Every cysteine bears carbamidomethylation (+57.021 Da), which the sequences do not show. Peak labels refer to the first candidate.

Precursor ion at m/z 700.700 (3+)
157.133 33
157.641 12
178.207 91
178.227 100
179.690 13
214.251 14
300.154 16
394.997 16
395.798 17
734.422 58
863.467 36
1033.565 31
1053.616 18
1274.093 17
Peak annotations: {"a2": 157.133, "int GIE": 300.154, "y5": 734.422, "y6": 863.467, "y8": 1033.565}
Interpretation: AIFDQLMTFGIEPFK(gg)TK, probability 50% / AIFDQLMTFGIEPFKTK(gg), probability 5%
The fragments leave the site open.

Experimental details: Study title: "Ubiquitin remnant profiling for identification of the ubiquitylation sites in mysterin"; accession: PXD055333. The sample was sourced from Homo sapiens. Protein digestion was performed with trypsin. Spectra from Orbitrap Fusion Lumos, fragmentation method HCD.